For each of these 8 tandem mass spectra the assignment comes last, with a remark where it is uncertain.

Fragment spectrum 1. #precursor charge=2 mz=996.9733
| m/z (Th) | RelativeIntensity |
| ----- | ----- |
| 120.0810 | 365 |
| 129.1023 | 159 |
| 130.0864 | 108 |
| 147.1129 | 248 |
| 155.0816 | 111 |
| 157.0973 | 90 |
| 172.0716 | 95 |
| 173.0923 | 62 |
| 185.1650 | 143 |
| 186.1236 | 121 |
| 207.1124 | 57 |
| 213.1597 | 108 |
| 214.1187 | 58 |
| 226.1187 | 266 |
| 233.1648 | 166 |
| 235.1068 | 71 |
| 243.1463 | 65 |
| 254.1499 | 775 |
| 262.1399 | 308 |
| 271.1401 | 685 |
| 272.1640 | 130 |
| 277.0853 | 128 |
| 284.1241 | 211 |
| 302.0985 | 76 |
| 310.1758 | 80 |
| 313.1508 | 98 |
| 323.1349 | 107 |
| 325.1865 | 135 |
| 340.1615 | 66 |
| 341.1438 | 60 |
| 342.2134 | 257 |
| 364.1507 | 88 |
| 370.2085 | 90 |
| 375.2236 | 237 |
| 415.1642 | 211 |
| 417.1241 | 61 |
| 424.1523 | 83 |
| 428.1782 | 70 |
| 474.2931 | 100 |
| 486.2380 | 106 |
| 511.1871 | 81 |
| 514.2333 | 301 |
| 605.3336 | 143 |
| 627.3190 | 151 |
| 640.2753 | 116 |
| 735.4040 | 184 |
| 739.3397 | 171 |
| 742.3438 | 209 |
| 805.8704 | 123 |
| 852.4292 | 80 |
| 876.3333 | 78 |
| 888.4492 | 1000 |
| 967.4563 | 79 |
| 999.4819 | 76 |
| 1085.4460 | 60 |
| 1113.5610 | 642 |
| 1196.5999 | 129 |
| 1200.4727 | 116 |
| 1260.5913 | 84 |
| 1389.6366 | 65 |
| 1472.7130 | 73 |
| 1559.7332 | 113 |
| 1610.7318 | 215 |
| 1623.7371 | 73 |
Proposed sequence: VGNVSFEM[Oxidation]PQPGEMVIDK, probability 99%
Error: -0.6 ppm
Bonds covered: 12 of 17
Peak labels: 147.1129 -> y1 | 262.1399 -> y2 | 375.2236 -> y3 | 474.2931 -> y4 | 605.3336 -> y5 | 888.4492 -> y8 | 1113.5610 -> y10 | 1260.5913 -> y11 | 1389.6366 -> y12 | 1623.7371 -> y14 | 157.0973 -> b2 | 271.1401 -> b3 | 370.2085 -> b4 | 130.0864 -> y1-NH3 | 999.4819 -> y9-NH3 | 1196.5999 -> y11-CH4SO | 1472.7130 -> y13-CH4SO | 1559.7332 -> y14-CH4SO | 129.1023 -> a2 | 243.1463 -> a3 | 342.2134 -> a4 | 155.0816 -> PG internal | 172.0716 -> GN internal | 185.1650 -> VI-CO internal | 186.1236 -> NV-CO internal | 207.1124 -> SF-CO internal | 213.1597 -> VI internal | 214.1187 -> NV internal | 226.1187 -> PQ internal | 235.1068 -> SF internal | 277.0853 -> EM[Oxidation] internal | 284.1241 -> PGE internal | 364.1507 -> SFE internal | 415.1642 -> PGEM internal | 424.1523 -> FEM[Oxidation] internal | 511.1871 -> SFEM[Oxidation] internal | 514.2333 -> PGEMV internal | 627.3190 -> PGEMVI internal | 640.2753 -> PQPGEM internal | 120.0810 -> immonium F

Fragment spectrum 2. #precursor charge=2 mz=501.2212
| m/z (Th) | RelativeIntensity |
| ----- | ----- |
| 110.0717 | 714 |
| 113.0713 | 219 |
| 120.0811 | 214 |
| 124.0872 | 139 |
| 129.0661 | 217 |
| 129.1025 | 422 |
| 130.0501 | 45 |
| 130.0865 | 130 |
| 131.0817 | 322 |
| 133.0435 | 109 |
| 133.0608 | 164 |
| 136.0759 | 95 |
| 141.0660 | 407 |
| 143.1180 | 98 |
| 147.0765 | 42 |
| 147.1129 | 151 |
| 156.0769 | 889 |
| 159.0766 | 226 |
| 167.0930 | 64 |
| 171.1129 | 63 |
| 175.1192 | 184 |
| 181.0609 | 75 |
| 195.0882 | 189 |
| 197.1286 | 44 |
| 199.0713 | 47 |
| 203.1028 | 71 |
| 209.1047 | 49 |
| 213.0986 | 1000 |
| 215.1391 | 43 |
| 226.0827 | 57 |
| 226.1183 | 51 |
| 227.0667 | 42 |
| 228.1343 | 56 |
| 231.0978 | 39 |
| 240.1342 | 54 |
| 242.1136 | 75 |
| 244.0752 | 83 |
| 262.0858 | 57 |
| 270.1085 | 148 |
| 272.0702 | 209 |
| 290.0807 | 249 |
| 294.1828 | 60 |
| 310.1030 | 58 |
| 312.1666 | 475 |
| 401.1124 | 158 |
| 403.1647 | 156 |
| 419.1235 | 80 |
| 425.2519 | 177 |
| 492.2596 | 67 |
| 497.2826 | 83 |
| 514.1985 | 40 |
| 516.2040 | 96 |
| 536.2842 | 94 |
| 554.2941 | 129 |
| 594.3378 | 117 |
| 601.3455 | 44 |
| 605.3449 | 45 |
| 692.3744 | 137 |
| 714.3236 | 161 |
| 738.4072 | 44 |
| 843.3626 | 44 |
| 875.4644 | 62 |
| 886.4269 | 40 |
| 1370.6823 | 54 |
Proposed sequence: GTEC[Carbamidomethyl]EIVGH, probability 99%
Error: -0.5 ppm
Bonds covered: 7 of 8
Peptide ends: one end was not made by the enzyme
Peak labels: 156.0769 -> y1 | 213.0986 -> y2 | 312.1666 -> y3 | 425.2519 -> y4 | 554.2941 -> y5 | 714.3236 -> y6 | 843.3626 -> y7 | 159.0766 -> b2 | 195.0882 -> y2-H2O | 536.2842 -> y5-H2O | 141.0660 -> b2-H2O | 270.1085 -> b3-H2O | 131.0817 -> a2 | 203.1028 -> TE-CO internal | 231.0978 -> TE internal | 262.0858 -> EC[Carbamidomethyl]-CO internal | 272.0702 -> EC[Carbamidomethyl]-H2O internal | 290.0807 -> EC[Carbamidomethyl] internal | 401.1124 -> EC[Carbamidomethyl]E-H2O internal | 403.1647 -> C[Carbamidomethyl]EI internal | 419.1235 -> EC[Carbamidomethyl]E internal | 110.0717 -> immonium H | 133.0435 -> immonium C(cam)

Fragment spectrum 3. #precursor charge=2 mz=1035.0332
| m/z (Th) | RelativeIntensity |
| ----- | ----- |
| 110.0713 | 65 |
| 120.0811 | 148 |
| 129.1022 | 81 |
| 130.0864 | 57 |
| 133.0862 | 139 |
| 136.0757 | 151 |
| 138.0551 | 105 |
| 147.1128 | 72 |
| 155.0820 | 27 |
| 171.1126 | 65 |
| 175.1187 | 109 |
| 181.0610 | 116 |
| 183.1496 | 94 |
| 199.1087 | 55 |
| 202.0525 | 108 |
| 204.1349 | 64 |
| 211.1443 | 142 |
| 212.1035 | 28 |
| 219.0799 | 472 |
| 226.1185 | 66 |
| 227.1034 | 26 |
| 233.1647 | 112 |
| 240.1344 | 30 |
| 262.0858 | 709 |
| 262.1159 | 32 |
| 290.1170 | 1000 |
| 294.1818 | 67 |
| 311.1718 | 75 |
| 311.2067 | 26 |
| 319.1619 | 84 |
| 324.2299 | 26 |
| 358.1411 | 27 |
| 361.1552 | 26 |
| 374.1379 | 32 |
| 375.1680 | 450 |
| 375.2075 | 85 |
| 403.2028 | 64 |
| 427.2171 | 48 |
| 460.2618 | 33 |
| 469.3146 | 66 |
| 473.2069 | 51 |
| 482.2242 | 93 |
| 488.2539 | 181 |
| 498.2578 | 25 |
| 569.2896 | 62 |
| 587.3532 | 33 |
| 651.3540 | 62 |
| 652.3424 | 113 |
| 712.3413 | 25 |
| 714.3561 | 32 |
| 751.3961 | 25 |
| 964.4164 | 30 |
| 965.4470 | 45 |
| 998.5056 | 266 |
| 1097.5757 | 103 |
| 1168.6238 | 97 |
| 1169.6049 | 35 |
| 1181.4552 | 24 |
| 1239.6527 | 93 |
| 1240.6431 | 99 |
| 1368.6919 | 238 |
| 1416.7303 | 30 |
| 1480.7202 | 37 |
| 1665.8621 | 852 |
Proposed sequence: AM[Oxidation]ALPTVEAAVGQVGAFYTR isolated at M+1, probability 99%
Bonds covered: 9 of 19
Peak labels: 175.1187 -> y1 | 714.3561 -> y6 | 998.5056 -> y9 | 1097.5757 -> y10 | 1239.6527 -> y12 | 1368.6919 -> y13 | 1665.8621 -> y16 | 219.0799 -> b2 | 290.1170 -> b3 | 403.2028 -> b4 | 155.0820 -> b2-CH4SO | 226.1185 -> b3-CH4SO | 375.2075 -> a4 | 171.1126 -> AV internal | 183.1496 -> LP-CO internal | 199.1087 -> PT internal | 211.1443 -> LP internal | 427.2171 -> PTVE internal | 498.2578 -> PTVEA internal | 569.2896 -> PTVEAA internal | 120.0811 -> immonium F | 136.0757 -> immonium Y

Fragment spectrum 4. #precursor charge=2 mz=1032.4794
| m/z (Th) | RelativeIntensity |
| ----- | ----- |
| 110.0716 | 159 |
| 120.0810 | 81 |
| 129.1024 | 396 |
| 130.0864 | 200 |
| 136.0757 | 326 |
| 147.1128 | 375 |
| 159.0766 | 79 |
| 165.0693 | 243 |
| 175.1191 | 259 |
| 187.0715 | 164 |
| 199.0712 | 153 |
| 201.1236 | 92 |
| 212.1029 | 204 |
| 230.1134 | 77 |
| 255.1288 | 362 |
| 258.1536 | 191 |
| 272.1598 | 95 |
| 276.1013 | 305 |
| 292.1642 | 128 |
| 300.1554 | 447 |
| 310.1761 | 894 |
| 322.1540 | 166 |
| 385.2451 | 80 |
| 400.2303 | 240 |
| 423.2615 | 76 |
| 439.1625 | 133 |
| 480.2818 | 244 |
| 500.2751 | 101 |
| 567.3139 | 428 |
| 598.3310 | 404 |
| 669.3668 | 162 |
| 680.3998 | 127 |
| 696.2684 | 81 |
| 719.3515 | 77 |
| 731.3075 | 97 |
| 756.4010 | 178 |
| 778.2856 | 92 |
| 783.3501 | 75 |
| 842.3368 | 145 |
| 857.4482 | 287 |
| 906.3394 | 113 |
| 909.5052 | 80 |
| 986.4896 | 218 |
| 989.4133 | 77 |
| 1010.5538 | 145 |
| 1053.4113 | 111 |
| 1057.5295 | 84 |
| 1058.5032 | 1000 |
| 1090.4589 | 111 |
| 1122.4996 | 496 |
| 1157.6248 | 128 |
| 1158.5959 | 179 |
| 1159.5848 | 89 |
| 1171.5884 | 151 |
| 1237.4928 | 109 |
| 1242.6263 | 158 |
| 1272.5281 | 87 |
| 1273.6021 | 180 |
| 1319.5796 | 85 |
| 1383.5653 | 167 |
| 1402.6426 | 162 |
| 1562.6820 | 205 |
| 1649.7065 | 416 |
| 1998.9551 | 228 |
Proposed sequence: M[Oxidation]QYDSHQFTTQISGIYK isolated at M+1, probability 99%
Bonds covered: 12 of 16
Peak labels: 147.1128 -> y1 | 310.1761 -> y2 | 423.2615 -> y3 | 480.2818 -> y4 | 567.3139 -> y5 | 680.3998 -> y6 | 909.5052 -> y8 | 1010.5538 -> y9 | 1157.6248 -> y10 | 276.1013 -> b2 | 439.1625 -> b3 | 778.2856 -> b6 | 906.3394 -> b7 | 1053.4113 -> b8 | 1383.5653 -> b11 | 129.1024 -> y1-H2O | 130.0864 -> y1-NH3 | 292.1642 -> y2-H2O | 212.1029 -> b2-CH4SO | 989.4133 -> b8-CH4SO | 1090.4589 -> b9-CH4SO | 1237.4928 -> b10-H2O | 110.0716 -> immonium H | 120.0810 -> immonium F | 136.0757 -> immonium Y

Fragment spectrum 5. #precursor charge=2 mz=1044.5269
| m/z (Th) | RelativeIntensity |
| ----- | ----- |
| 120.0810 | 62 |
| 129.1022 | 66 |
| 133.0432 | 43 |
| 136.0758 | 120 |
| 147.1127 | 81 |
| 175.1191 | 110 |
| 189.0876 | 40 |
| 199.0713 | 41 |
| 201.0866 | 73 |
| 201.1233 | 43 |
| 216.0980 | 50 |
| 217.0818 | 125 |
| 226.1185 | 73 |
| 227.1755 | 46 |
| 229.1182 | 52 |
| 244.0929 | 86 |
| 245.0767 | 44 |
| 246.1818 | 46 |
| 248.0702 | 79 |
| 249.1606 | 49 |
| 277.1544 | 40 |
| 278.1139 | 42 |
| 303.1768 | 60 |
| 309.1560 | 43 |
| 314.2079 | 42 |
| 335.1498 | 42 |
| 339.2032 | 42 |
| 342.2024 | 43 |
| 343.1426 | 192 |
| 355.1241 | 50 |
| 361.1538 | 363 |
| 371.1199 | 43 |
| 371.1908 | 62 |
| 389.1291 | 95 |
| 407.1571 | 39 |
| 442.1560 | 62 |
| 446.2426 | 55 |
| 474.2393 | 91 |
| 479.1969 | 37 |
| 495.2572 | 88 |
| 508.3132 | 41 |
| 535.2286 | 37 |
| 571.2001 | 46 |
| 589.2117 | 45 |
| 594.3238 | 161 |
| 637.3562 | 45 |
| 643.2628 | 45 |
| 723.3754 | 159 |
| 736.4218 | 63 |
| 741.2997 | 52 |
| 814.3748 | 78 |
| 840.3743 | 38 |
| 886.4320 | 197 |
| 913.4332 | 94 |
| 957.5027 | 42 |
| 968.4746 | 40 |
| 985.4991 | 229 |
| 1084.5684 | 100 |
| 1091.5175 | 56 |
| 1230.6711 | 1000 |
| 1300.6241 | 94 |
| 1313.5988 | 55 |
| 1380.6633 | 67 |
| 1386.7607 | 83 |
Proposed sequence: SEGN[Deamidated]AELGVPPNSVVEYVVK, probability 98%
Error: -1.4 ppm
Bonds covered: 10 of 19
Peak labels: 147.1127 -> y1 | 246.1818 -> y2 | 508.3132 -> y4 | 637.3562 -> y5 | 736.4218 -> y6 | 1230.6711 -> y11 | 1386.7607 -> y13 | 217.0818 -> b2 | 389.1291 -> b4 | 589.2117 -> b6 | 129.1022 -> y1-H2O | 199.0713 -> b2-H2O | 371.1199 -> b4-H2O | 442.1560 -> b5-H2O | 571.2001 -> b6-H2O | 741.2997 -> b8-H2O | 840.3743 -> b9-H2O | 189.0876 -> a2 | 244.0929 -> GN[Deamidated]A internal | 309.1560 -> PPN internal | 371.1908 -> AELG internal | 495.2572 -> PPNSV internal | 594.3238 -> PPNSVV internal | 136.0758 -> immonium Y

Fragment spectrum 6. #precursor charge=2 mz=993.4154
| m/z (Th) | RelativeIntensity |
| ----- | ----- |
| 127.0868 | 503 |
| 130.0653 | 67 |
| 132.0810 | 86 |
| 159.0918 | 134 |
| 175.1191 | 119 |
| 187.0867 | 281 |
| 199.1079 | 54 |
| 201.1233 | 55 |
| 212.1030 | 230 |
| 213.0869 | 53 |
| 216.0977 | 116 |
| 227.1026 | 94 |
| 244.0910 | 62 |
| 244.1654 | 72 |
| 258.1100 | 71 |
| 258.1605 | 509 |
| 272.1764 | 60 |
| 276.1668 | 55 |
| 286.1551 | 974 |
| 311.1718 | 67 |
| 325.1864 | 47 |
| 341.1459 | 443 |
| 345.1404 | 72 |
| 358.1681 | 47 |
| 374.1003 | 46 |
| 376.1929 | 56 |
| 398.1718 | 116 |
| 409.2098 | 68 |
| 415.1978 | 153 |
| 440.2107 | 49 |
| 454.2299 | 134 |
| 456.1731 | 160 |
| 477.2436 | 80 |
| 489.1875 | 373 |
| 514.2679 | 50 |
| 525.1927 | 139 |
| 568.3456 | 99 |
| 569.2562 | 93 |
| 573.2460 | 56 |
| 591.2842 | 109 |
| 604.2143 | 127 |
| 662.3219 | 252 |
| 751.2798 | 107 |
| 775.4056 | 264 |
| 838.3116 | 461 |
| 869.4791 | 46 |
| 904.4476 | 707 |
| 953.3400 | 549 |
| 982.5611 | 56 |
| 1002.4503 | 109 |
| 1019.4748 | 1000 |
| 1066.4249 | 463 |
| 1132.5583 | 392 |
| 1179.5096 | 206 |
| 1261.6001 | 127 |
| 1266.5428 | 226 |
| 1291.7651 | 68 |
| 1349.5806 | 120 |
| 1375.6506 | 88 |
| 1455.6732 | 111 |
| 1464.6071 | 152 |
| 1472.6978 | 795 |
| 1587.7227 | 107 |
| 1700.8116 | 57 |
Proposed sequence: LSQEDM[Oxidation]SLIDSFDC[Carbamidomethyl]N[Ammonia-loss]GR, probability 75%
Peak labels: 175.1191 -> y1 | 489.1875 -> y4 | 604.2143 -> y5 | 751.2798 -> y6 | 838.3116 -> y7 | 953.3400 -> y8 | 1066.4249 -> y9 | 1179.5096 -> y10 | 1266.5428 -> y11 | 201.1233 -> b2 | 573.2460 -> b5 | 1349.5806 -> y12-CH4SO | 1464.6071 -> y13-CH4SO | 311.1718 -> b3-H2O | 440.2107 -> b4-H2O | 345.1404 -> SQE internal

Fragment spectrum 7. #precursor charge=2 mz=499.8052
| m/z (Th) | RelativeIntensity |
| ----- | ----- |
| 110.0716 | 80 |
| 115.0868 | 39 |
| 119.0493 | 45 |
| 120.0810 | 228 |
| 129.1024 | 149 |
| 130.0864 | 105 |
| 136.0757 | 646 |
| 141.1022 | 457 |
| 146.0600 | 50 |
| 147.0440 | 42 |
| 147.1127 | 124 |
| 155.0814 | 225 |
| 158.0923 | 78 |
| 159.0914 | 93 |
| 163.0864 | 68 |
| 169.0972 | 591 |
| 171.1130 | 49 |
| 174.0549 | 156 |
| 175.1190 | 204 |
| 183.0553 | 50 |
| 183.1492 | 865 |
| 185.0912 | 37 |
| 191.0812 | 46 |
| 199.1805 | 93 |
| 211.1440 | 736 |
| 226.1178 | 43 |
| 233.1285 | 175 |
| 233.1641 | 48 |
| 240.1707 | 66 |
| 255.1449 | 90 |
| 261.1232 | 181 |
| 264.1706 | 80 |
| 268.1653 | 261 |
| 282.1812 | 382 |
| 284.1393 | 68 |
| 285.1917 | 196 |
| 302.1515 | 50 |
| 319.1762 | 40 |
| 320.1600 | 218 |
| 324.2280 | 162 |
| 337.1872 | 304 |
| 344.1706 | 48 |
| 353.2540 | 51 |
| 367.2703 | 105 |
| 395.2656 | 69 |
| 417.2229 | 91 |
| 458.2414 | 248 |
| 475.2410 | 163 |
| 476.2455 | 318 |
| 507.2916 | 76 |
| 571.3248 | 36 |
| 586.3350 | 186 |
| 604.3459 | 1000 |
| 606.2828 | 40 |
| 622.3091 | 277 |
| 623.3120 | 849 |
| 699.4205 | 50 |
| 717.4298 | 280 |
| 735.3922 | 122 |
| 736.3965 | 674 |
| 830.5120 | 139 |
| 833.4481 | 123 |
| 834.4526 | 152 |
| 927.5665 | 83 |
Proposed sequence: APLLPGIW[Trp->Kynurenin]K, probability 90%
Error: -0.2 ppm
Bonds covered: 7 of 8
Peak labels: 147.1127 -> y1 | 337.1872 -> y2 | 507.2916 -> y4 | 604.3459 -> y5 | 717.4298 -> y6 | 830.5120 -> y7 | 927.5665 -> y8 | 169.0972 -> b2 | 282.1812 -> b3 | 395.2656 -> b4 | 129.1024 -> y1-H2O | 130.0864 -> y1-NH3 | 319.1762 -> y2-H2O | 320.1600 -> y2-NH3 | 264.1706 -> b3-H2O | 141.1022 -> a2 | 367.2703 -> a4 | 268.1653 -> LPG internal | 324.2280 -> PLL internal | 458.2414 -> PGIW[Trp->Kynurenin] internal | 159.0914 -> immonium W

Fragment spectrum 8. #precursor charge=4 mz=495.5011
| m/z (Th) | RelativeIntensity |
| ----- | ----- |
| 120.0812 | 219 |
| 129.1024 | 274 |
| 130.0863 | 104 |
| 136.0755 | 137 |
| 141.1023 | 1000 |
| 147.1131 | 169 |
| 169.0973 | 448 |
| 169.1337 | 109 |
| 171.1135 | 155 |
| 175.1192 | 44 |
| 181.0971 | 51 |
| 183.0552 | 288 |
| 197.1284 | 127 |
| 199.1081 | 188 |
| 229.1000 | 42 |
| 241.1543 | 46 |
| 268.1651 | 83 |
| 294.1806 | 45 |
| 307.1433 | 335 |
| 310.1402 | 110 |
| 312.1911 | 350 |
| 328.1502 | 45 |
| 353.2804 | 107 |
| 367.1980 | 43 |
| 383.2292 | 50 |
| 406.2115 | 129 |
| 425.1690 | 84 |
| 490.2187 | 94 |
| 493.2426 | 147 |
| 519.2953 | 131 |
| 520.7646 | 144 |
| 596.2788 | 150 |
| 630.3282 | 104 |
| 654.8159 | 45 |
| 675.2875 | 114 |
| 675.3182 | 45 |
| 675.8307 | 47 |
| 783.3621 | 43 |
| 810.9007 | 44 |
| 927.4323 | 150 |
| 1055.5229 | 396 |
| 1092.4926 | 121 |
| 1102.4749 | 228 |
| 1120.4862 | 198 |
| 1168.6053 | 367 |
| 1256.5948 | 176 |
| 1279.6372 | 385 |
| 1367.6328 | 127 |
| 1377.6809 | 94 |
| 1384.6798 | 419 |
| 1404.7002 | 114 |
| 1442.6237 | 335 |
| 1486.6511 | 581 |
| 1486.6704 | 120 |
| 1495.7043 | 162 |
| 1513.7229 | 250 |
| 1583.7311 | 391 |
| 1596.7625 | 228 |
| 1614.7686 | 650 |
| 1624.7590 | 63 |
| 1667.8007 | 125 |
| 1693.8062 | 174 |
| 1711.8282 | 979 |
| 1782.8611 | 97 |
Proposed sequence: unidentified

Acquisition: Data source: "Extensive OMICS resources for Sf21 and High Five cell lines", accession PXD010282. The study covers Spodoptera frugiperda and Trichoplusia ni. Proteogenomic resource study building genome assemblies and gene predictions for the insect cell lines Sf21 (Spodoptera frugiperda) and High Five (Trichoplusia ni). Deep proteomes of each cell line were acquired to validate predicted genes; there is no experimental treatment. Protein cleavage by trypsin. These are deconvoluted peaks, so an ion of higher charge, the precursor included, can appear at its 1+ m/z.